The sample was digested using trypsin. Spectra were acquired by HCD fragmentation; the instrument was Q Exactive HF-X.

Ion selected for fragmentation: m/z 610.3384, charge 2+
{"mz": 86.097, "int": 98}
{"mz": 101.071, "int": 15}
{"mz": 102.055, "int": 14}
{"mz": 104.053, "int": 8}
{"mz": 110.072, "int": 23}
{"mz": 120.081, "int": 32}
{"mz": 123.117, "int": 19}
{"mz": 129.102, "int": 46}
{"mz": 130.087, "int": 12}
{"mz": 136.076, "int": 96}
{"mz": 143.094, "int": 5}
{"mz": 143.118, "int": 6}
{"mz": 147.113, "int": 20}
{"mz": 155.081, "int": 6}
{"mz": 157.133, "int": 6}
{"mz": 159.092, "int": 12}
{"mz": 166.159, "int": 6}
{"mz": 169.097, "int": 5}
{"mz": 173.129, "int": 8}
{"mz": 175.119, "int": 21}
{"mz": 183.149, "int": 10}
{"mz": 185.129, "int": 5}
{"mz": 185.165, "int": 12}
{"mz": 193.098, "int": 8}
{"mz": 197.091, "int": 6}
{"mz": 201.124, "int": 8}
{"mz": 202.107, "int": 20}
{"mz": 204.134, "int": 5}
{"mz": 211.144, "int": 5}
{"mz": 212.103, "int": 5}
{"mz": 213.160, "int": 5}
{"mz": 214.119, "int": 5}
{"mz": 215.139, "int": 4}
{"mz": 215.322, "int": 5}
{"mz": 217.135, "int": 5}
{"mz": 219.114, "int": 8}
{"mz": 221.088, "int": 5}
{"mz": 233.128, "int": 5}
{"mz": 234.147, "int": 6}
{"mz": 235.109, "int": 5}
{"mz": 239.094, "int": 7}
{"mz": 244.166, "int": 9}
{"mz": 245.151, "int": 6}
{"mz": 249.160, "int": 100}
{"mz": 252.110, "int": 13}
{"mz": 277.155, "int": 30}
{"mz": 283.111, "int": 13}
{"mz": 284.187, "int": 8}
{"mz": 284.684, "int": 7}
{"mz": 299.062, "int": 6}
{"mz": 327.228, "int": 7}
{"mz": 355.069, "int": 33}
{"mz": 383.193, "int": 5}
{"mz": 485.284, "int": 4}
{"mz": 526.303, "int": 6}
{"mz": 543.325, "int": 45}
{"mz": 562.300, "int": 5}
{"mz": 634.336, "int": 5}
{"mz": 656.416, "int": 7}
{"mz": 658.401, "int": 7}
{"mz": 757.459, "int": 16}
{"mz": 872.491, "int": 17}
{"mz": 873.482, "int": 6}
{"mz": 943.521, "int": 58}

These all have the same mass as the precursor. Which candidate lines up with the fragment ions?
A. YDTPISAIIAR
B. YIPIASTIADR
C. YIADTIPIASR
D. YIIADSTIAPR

Answer: C
Matching b and y ions: 1 for A, 3 for B, 7 for C and 3 for D.

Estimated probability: 99%
Explained peaks:
- y1, 175.12
- y5, 543.33
- y6, 656.42
- y7, 757.46
- y8, 872.49
- y9, 943.52
- b2, 277.16
- y5-NH3, 526.30
- a2, 249.16
- IA-CO internal, 157.13
- IP-CO internal, 183.15
- IA internal, 185.13
- IP internal, 211.14
- TI internal, 215.14
- immonium L/I, 86.10
- immonium Y, 136.08